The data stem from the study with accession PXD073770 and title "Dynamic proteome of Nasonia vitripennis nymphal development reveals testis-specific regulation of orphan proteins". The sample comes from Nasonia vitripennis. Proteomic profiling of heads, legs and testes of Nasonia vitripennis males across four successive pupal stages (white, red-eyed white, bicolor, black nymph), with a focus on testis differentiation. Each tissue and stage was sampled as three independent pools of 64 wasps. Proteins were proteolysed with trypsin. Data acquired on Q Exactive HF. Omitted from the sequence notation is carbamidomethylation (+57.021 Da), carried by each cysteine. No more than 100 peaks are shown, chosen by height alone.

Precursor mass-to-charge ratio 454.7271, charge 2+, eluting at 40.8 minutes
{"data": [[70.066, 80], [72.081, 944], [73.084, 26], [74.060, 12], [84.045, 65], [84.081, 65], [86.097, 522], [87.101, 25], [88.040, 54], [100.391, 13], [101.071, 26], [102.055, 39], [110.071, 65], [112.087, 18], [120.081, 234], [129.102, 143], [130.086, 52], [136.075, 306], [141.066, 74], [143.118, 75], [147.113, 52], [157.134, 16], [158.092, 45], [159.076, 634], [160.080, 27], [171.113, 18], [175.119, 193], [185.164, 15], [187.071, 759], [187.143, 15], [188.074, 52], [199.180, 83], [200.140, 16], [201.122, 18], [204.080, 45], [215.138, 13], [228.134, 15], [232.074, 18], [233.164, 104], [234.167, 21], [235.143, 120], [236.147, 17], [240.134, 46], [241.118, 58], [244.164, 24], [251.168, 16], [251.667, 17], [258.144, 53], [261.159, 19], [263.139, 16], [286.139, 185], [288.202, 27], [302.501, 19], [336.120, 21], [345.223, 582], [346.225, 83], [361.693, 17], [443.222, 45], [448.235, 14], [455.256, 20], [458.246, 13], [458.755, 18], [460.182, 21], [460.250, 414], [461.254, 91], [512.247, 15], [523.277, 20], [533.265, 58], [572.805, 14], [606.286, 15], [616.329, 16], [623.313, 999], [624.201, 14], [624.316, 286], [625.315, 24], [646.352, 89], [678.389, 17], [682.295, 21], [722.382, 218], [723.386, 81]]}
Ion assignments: y1 +R at 175.119 | y2 +L at 288.202 | y3 +G at 345.223 | y4 +D at 460.250 | y5 +Y at 623.313 | y6 +V at 722.382 | y6^2 at 361.693 | b2 +DA at 187.071 | b3 +V at 286.139 | y1-NH3 at 158.092 | y4-NH3 at 443.222 | y5-NH3 at 606.286 | a1 at 88.040 | a2 at 159.076 | a3 at 258.144 | internal-AV-CO at 143.118 | internal-AV at 171.113 | internal-VY-CO at 235.143 | internal-VY at 263.139 | internal-YDG at 336.120 | Imm-V at 72.081 | Imm-L/I at 86.097 | Imm-R-NH3 at 112.087 | Imm-Y at 136.075 | Imm-V iso1 at 73.084 | Imm-L/I iso1 at 87.101 | a2 iso1 at 160.080 | b2 iso1 at 188.074 | internal-VY-CO iso1 at 236.147 | y3 iso1 at 346.225 | y4 iso1 at 461.254 | y5 iso1 at 624.316 | y5 iso2 at 625.315 | y6 iso1 at 723.386
Best candidate: DAVYDGLR, probability 99%
PTMs: none | Theoretical neutral mass: 907.4399 Da | Precursor error: -0.3 ppm | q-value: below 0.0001 | Protein's organism: Nasonia vitripennis